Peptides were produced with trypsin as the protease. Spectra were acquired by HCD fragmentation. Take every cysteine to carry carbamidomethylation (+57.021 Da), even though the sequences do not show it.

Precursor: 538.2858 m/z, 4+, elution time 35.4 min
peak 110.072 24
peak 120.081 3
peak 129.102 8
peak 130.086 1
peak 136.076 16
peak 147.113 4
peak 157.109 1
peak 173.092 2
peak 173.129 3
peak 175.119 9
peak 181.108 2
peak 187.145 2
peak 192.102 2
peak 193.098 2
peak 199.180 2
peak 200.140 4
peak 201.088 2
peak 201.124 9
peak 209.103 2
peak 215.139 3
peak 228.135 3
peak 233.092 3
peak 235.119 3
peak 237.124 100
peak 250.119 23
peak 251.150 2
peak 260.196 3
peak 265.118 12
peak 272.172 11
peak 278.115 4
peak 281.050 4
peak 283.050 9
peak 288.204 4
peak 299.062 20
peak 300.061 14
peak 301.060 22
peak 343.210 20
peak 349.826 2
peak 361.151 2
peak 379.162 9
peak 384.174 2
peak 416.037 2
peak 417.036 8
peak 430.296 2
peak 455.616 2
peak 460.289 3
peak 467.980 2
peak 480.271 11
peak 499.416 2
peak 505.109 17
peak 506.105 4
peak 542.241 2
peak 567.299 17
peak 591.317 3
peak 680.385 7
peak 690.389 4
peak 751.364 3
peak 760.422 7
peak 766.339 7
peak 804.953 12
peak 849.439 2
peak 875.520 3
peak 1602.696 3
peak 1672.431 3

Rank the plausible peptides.
- TYNYPKYRAEALLSHAPR (high, 99%)

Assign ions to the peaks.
[(110.072, "immonium H"), (136.076, "immonium Y"), (157.109, "y1-H2O"), (173.092, "int AE-CO"), (173.129, "int LS-CO"), (175.119, "y1"), (181.108, "int HA-CO"), (201.088, "int AE"), (201.124, "int LS"), (209.103, "int HA"), (237.124, "a2"), (250.119, "int YN-CO"), (265.118, "b2"), (272.172, "y2"), (278.115, "int YN"), (343.210, "y3"), (361.151, "b3-H2O"), (379.162, "b3"), (480.271, "y4"), (567.299, "y5"), (680.385, "y6"), (804.953, "y14^2+")]

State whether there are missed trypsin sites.
Missed sites: 2, after K6 and R8.

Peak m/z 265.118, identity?
The peak at m/z 265.118 is assigned to b2, which represents the first 2 residues (TY), charge 1+.